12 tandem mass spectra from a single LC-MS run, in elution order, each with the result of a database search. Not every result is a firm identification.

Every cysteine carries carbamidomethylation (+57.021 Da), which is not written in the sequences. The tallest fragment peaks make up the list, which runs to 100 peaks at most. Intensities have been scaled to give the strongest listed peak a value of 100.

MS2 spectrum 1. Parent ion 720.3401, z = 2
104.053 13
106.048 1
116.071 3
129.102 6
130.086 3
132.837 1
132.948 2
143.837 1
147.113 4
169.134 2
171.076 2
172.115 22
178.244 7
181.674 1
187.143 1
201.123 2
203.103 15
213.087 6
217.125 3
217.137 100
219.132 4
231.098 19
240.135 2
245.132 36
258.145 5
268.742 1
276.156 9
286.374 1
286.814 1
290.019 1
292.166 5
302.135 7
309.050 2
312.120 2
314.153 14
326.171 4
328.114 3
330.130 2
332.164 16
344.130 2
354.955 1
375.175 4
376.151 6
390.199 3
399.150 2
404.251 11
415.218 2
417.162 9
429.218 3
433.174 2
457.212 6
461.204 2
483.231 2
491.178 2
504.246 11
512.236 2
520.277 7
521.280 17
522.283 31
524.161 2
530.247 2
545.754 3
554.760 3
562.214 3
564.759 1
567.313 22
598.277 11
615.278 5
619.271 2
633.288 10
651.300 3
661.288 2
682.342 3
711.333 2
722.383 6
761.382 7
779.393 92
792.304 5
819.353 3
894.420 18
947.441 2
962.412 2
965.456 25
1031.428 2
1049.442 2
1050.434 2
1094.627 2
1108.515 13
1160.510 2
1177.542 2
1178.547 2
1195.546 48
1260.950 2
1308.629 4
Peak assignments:
147.113 → y1
276.156 → y2
404.251 → y3
567.313 → y4
682.342 → y5
779.393 → y6
390.199 → y6++
894.420 → y7
965.456 → y8
483.231 → y8++
1108.515 → y9
554.760 → y9++
1195.546 → y10
598.277 → y10++
1308.629 → y11
245.132 → b2
332.164 → b3
661.288 → b6
129.102 → y1-H2O
130.086 → y1-NH3
258.145 → y2-H2O
761.382 → y6-H2O
947.441 → y8-H2O
545.754 → y9-H2O++
1177.542 → y10-H2O
314.153 → b3-H2O
457.212 → b4-H2O
217.137 → a2
633.288 → a6
711.333 → precursor-H2O++
201.123 → internal-LS
203.103 → internal-SE[Methyl]-CO
213.087 → internal-DP
231.098 → internal-SE[Methyl]
292.166 → internal-YK
302.135 → internal-SE[Methyl]A
312.120 → internal-E[Methyl]AD-H2O
328.114 → internal-DPD
330.130 → internal-E[Methyl]AD
376.151 → internal-PDY
399.150 → internal-ADPD
415.218 → internal-LSE[Methyl]A
417.162 → internal-SE[Methyl]AD
491.178 → internal-DPDY
504.246 → internal-PDYK
104.053 → immonium M
1178.547 → y10-H2O isotope
Best hit: MLSE[Methyl]ADPDYKEK [highly likely, 90%]
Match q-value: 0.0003

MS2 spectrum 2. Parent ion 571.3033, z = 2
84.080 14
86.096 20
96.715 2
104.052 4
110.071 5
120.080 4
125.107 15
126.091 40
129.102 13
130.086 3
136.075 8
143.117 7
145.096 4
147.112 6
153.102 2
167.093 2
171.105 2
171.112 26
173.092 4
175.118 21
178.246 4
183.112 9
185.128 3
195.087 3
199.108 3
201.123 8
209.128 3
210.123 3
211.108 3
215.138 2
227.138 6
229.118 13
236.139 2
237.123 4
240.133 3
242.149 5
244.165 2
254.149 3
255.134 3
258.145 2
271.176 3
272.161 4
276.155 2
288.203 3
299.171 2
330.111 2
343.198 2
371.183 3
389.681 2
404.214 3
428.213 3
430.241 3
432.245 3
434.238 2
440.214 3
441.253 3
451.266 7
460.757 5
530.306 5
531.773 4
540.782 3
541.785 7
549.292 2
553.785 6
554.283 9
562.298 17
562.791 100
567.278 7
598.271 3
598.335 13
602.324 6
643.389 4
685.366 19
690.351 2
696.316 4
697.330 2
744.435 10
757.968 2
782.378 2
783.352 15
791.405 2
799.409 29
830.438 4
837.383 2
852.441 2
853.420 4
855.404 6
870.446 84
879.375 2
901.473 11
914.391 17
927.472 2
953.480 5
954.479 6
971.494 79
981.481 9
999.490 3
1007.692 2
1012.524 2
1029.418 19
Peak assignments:
175.118 → y1
288.203 → y2
451.266 → y3
598.335 → y4
685.366 → y5
799.409 → y6
870.446 → y7
971.494 → y8
171.112 → b1
272.161 → b2
343.198 → b3
271.176 → y2-NH3
434.238 → y3-NH3
782.378 → y6-NH3
852.441 → y7-H2O
853.420 → y7-NH3
953.480 → y8-H2O
254.149 → b2-H2O
255.134 → b2-NH3
440.214 → b4-NH3
837.383 → b7-NH3
143.117 → a1
244.165 → a2
562.298 → precursor-H2O++
562.791 → precursor-NH3++
145.096 → internal-TA-CO
173.092 → internal-TA
84.080 → immonium K-NH3
86.096 → immonium L/I
120.080 → immonium F
136.075 → immonium Y
Best hit: [Acetyl]-KTANSFYLR [highly likely, 90%]
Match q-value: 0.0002

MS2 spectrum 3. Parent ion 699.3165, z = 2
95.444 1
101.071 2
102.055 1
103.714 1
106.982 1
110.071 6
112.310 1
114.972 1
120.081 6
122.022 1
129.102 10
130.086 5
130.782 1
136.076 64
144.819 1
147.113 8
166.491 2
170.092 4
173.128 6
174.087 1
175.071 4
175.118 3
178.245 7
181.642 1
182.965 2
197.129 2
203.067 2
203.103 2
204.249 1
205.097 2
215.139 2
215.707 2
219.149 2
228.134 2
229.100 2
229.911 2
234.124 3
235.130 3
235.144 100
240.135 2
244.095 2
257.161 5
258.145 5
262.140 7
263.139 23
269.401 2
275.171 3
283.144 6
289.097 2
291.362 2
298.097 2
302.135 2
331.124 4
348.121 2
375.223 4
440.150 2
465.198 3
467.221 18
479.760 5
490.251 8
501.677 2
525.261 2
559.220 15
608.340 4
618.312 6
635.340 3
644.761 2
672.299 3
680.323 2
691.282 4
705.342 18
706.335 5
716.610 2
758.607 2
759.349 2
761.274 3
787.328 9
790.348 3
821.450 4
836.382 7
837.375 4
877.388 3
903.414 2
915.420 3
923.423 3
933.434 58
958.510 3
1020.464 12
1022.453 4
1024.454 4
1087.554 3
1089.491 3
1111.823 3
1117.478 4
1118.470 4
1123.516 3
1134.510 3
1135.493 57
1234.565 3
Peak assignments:
147.113 → y1
262.140 → y2
375.223 → y3
490.251 → y4
618.312 → y5
705.342 → y6
836.382 → y7
933.434 → y8
467.221 → y8++
1020.464 → y9
1135.493 → y10
1234.565 → y11
263.139 → b2
465.198 → b4
129.102 → y1-H2O
130.086 → y1-NH3
915.420 → y8-H2O
1117.478 → y10-H2O
235.144 → a2
175.071 → internal-N[Deamidated]S-CO
203.067 → internal-N[Deamidated]S
229.100 → internal-PM
244.095 → internal-QD
302.135 → internal-VN[Deamidated]S
331.124 → internal-SQD
559.220 → internal-PMSQD
672.299 → internal-PMSQDI
101.071 → immonium Q
136.076 → immonium Y
Best hit: YVN[Deamidated]SPMSQDIDK [almost certain, 99%]
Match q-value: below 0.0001

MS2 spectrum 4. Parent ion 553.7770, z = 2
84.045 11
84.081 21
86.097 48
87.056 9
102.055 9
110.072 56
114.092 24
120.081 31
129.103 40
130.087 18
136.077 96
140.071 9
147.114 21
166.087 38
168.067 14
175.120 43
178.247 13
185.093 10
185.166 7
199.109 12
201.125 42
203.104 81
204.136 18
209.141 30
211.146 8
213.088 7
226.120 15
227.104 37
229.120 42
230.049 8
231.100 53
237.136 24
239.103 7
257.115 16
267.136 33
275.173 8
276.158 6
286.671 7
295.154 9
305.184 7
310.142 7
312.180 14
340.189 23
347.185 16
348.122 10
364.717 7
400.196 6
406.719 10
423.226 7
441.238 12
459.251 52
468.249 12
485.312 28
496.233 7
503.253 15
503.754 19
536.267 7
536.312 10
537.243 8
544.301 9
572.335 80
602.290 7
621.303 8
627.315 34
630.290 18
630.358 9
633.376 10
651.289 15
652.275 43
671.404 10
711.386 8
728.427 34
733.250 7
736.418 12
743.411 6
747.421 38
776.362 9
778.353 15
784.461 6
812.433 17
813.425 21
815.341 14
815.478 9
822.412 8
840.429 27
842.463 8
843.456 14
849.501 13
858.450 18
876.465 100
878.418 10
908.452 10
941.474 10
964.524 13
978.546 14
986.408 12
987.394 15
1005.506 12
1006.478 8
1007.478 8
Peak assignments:
166.087 → y1
267.136 → y2
633.376 → y5
747.421 → y6
876.465 → y7
1005.506 → y8
503.253 → y8++
231.100 → b2
630.290 → b5
840.429 → b7
941.474 → b8
858.450 → y7-H2O
213.088 → b2-H2O
822.412 → b7-H2O
203.104 → a2
602.290 → a5
812.433 → a7
400.196 → internal-ENR
84.045 → immonium E-H2O
86.097 → immonium L/I
87.056 → immonium N
102.055 → immonium E
120.081 → immonium F
Best hit: TEENRPLTF [almost certain, 99%]
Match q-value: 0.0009; Cleavage: one end was not made by the enzyme

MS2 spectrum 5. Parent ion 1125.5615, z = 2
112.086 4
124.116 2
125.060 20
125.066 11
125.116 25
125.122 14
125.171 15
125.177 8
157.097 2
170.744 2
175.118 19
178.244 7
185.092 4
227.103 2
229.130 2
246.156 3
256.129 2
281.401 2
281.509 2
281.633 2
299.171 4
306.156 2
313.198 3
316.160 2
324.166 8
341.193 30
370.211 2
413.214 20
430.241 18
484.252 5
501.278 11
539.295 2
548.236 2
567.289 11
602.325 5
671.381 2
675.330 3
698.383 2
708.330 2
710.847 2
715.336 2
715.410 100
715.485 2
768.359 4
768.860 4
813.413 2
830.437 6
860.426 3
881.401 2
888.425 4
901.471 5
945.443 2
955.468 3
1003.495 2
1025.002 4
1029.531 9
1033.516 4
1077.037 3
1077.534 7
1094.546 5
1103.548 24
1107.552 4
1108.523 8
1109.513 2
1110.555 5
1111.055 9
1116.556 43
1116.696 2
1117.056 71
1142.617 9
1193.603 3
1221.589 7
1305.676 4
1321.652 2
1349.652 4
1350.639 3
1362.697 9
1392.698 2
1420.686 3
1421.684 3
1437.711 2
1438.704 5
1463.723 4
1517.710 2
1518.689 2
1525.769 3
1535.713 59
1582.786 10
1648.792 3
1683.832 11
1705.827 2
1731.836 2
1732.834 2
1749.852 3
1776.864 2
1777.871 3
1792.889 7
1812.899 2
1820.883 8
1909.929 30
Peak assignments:
175.118 → y1
246.156 → y2
430.241 → y4
501.278 → y5
602.325 → y6
715.410 → y7
830.437 → y8
901.471 → y9
1029.531 → y10
1142.617 → y11
1305.676 → y12
1362.697 → y13
1525.769 → y14
1582.786 → y15
1683.832 → y16
1909.929 → y18
955.468 → y18++
1033.516 → y19++
1077.037 → y20++
185.092 → b2
341.193 → b3
567.289 → b5
888.425 → b8
945.443 → b9
1221.589 → b11
1349.652 → b12
675.330 → b12++
1420.686 → b13
710.847 → b13++
1535.713 → b14
768.359 → b14++
1648.792 → b15
1749.852 → b16
1820.883 → b17
229.130 → y2-NH3
316.160 → y3-NH3
413.214 → y4-NH3
484.252 → y5-NH3
698.383 → y7-NH3
813.413 → y8-NH3
1025.002 → y19-NH3++
324.166 → b3-NH3
708.330 → b7-NH3
1517.710 → b14-H2O
1518.689 → b14-NH3
1731.836 → b16-H2O
157.097 → a2
313.198 → a3
539.295 → a5
860.426 → a8
1193.603 → a11
1321.652 → a12
1392.698 → a13
1792.889 → a17
1116.556 → precursor-H2O++
1117.056 → precursor-NH3++
227.103 → internal-PE
256.129 → internal-APS
548.236 → internal-PETGY
112.086 → immonium R-NH3
768.860 → b14++ isotope
1077.534 → y20++ isotope
1421.684 → b13 isotope
1732.834 → b16-H2O isotope
Best hit: PSRPETGYGYIQADLTAPSAR [almost certain, 99%]
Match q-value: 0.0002

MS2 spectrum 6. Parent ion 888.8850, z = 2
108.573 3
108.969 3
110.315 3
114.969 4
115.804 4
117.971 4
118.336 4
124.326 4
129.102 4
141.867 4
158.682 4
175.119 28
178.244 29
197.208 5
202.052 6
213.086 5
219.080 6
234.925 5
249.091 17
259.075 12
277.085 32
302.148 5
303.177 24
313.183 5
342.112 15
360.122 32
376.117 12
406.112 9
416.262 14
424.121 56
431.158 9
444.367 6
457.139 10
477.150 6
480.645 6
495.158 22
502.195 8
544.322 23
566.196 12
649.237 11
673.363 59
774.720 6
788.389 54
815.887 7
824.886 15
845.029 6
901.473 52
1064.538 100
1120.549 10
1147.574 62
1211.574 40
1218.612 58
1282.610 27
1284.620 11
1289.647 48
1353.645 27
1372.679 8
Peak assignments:
175.119 → y1
303.177 → y2
416.262 → y3
544.322 → y4
673.363 → y5
788.389 → y6
901.473 → y7
1064.538 → y8
1211.574 → y9
1282.610 → y10
1353.645 → y11
424.121 → b3
495.158 → b4
566.196 → b5
1147.574 → y9-CH4SO
1218.612 → y10-CH4SO
1289.647 → y11-CH4SO
406.112 → b3-H2O
477.150 → b4-H2O
649.237 → b6-CH4SO
219.080 → internal-AM[Oxidation]
Best hit: MEM[Dioxidation]AAM[Oxidation]YLDEQLQR [more likely than not, 75%]; or M[Dioxidation]EMAAM[Oxidation]YLDEQLQR [less likely, 15%]

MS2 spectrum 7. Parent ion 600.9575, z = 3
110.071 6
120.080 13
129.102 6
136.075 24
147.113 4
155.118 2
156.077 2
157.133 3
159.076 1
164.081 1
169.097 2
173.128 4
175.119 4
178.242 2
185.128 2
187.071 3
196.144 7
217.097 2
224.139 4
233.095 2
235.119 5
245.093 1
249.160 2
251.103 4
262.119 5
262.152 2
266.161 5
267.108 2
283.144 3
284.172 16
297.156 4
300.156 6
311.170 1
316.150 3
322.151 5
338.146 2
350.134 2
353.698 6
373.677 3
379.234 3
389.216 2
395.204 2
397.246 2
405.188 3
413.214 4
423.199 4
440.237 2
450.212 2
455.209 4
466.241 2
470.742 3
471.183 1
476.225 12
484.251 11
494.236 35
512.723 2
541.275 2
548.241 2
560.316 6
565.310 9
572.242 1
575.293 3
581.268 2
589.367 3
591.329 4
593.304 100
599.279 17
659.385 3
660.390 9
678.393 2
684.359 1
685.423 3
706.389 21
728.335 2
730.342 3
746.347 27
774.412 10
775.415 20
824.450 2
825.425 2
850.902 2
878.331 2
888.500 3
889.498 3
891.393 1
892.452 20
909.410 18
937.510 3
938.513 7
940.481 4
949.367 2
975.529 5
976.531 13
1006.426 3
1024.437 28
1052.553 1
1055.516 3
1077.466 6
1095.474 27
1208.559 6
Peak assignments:
147.113 → y1
284.172 → y2
413.214 → y3
484.251 → y4
599.279 → y5
746.347 → y6
373.677 → y6++
909.410 → y7
455.209 → y7++
1024.437 → y8
512.723 → y8++
1095.474 → y9
548.241 → y9++
1208.559 → y10
164.081 → b1
235.119 → b2
322.151 → b3
423.199 → b4
494.236 → b5
593.304 → b6
297.156 → b6++
706.389 → b7
353.698 → b7++
389.216 → b8++
892.452 → b9
1055.516 → b10
129.102 → y1-H2O
266.161 → y2-H2O
395.204 → y3-H2O
466.241 → y4-H2O
581.268 → y5-H2O
728.335 → y6-H2O
891.393 → y7-H2O
1006.426 → y8-H2O
1077.466 → y9-H2O
405.188 → b4-H2O
476.225 → b5-H2O
575.293 → b6-H2O
565.310 → a6
678.393 → a7
157.133 → internal-IA-CO
159.076 → internal-AS
185.128 → internal-IA
187.071 → internal-AD
267.108 → internal-EH
300.156 → internal-IAD
338.146 → internal-AEH
350.134 → internal-ADY
110.071 → immonium H
120.080 → immonium F
136.075 → immonium Y
Best hit: [Delta:H(2)C(2)]-HASTAVIADYFDAEHK [highly likely, 90%]
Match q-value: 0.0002

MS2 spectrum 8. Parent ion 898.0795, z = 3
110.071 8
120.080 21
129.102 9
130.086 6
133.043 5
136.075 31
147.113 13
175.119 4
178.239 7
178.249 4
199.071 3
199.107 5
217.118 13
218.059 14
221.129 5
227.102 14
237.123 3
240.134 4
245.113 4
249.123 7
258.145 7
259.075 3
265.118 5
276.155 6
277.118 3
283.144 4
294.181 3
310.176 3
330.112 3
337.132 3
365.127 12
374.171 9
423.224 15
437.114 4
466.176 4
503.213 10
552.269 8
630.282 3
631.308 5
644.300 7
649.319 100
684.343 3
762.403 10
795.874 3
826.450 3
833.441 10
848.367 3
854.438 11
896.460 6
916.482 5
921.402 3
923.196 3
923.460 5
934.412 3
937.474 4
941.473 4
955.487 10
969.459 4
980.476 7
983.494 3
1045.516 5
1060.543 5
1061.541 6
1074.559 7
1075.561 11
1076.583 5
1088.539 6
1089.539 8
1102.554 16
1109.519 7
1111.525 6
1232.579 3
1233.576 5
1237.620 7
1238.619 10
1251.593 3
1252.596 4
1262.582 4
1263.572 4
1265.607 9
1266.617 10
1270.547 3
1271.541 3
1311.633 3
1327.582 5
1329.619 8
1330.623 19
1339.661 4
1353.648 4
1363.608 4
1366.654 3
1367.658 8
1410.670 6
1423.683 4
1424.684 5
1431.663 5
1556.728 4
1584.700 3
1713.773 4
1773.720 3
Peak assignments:
147.113 → y1
276.155 → y2
423.224 → y3
552.269 → y4
649.319 → y5
762.403 → y6
833.441 → y7
980.476 → y8
1109.519 → y9
245.113 → b2
644.300 → b5
854.438 → b7
955.487 → b8
1102.554 → b9
1265.607 → b10
1366.654 → b11
1423.683 → b12
129.102 → y1-H2O
130.086 → y1-NH3
258.145 → y2-H2O
631.308 → y5-H2O
916.482 → y8-CH4SO
1045.516 → y9-CH4SO
227.102 → b2-H2O
937.474 → b8-H2O
848.367 → b14-NH3++
921.402 → b15-H2O++
217.118 → a2
1074.559 → a9
1237.620 → a10
218.059 → internal-GC
221.129 → internal-TF-CO
237.123 → internal-YT-CO
249.123 → internal-TF
265.118 → internal-YT
277.118 → internal-EF
374.171 → internal-PEF
437.114 → internal-CEM[Oxidation]
503.213 → internal-PEFE
120.080 → immonium F
133.043 → immonium C(cam)
136.075 → immonium Y
1238.619 → a10 isotope
1266.617 → b10 isotope
1424.684 → b12 isotope
Best hit: TE[Methyl]ENRPLTFYTGCEM[Oxidation]ALPEFEK [highly likely, 85%]
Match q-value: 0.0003

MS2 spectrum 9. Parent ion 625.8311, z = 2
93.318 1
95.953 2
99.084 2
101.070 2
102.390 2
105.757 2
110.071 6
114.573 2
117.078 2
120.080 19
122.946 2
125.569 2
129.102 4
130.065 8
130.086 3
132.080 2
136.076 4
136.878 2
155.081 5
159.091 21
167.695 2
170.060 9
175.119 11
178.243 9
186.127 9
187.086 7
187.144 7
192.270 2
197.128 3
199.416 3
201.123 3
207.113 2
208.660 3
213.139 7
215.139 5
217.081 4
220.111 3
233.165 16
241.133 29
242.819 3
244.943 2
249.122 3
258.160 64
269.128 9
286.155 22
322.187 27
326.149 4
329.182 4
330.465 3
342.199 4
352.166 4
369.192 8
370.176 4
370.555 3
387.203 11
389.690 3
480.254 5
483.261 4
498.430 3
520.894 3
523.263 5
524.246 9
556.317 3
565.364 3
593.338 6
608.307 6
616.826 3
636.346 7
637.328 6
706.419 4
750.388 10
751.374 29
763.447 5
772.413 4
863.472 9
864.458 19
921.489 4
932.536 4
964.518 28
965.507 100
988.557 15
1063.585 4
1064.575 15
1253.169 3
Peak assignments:
175.119 → y1
322.187 → y2
523.263 → y4
636.346 → y5
751.374 → y6
864.458 → y7
965.507 → y8
483.261 → y8++
1064.575 → y9
286.155 → b2
387.203 → b3
369.192 → b3-H2O
258.160 → a2
616.826 → precursor-H2O++
187.144 → internal-TI-CO
197.128 → internal-TI-H2O
201.123 → internal-VT
215.139 → internal-TI
120.080 → immonium F
159.091 → immonium W
Best hit: WVTIN[Deamidated]ISNFR [about even, 50%]; or WVTINISN[Deamidated]FR [about even, 45%]

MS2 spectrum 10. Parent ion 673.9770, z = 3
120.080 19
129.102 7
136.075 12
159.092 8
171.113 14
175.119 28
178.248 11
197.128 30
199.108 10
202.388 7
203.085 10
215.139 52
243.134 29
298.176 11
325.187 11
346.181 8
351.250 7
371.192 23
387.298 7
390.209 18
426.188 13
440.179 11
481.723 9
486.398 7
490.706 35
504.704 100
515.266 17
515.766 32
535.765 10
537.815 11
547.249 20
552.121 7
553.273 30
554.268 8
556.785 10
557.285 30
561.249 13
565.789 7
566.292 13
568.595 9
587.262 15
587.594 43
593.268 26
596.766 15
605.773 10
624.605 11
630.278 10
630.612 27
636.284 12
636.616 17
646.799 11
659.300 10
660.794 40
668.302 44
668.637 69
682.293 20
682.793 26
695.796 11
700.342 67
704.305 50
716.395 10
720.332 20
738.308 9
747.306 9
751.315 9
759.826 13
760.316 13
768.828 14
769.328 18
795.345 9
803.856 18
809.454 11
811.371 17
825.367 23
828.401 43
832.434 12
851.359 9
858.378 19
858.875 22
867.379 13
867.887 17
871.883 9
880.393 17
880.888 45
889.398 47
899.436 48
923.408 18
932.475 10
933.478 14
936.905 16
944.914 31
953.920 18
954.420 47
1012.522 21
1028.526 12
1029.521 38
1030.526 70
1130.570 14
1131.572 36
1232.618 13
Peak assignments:
175.119 → y1
390.209 → y3
553.273 → y4
700.342 → y5
828.401 → y6
899.436 → y7
1012.522 → y8
704.305 → y11++
768.828 → y12++
825.367 → y13++
889.398 → y14++
593.268 → y14+++
953.920 → y15++
636.284 → y15+++
243.134 → b2
371.192 → b3
811.371 → y6-NH3
695.796 → y11-NH3++
759.826 → y12-H2O++
760.316 → y12-NH3++
880.393 → y14-H2O++
880.888 → y14-NH3++
944.914 → y15-H2O++
215.139 → a2
668.302 → precursor-NH3+++
120.080 → immonium F
136.075 → immonium Y
636.616 → y15+++ isotope
668.637 → precursor-NH3+++ isotope
769.328 → y12++ isotope
Best hit: LEQLEPMEIAQFYTNR and a calcium ion in place of two protons (+37.947 Da), position not fixed by the fragments [highly likely, 90%]

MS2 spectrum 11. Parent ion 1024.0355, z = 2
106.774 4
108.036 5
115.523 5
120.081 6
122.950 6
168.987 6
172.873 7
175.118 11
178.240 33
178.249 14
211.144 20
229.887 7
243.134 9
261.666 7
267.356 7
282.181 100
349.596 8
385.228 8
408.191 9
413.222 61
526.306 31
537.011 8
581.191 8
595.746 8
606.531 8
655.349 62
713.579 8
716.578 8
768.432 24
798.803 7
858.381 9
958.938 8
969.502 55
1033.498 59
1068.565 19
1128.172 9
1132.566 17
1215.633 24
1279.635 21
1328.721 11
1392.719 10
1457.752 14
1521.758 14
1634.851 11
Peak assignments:
175.118 → y1
1033.498 → y8
1132.566 → y9
1279.635 → y10
1392.719 → y11
1521.758 → y12
1634.851 → y13
211.144 → b2
282.181 → b3
413.222 → b4
526.306 → b5
655.349 → b6
768.432 → b7
969.502 → y8-CH4SO
1068.565 → y9-CH4SO
1215.633 → y10-CH4SO
1328.721 → y11-CH4SO
385.228 → a4
243.134 → internal-IE
120.081 → immonium F
Best hit: [Delta:H(2)C(2)]-IAAMIELFVPEDELM[Oxidation]KR [highly likely, 90%]
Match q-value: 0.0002

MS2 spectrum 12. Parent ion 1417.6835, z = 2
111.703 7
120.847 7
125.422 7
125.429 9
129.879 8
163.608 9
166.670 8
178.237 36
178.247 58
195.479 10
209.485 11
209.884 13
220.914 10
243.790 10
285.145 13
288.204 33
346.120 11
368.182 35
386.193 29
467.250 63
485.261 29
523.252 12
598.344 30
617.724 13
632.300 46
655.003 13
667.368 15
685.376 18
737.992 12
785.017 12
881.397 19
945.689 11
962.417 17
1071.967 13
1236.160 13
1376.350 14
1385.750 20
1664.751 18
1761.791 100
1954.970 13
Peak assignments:
288.204 → y2
632.300 → y6
962.417 → y9
1664.751 → y15
1761.791 → y16
881.397 → y16++
285.145 → b2
386.193 → b3
485.261 → b4
598.344 → b5
685.376 → b6
368.182 → b3-H2O
467.250 → b4-H2O
667.368 → b6-H2O
Best hit: [Acetyl]-ELTVLSSSLTPPFTIEDNTDGGDDLR [about even, 40%]

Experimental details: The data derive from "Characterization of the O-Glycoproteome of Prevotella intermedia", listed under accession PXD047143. The specimen is from Prevotella intermedia ATCC 25611 = DSM 20706. Recorded for this sample: strain: ATCC 25611. Proteolytic enzyme: trypsin. For these measurements the instrument was Orbitrap Fusion Lumos and fragmentation was done by HCD.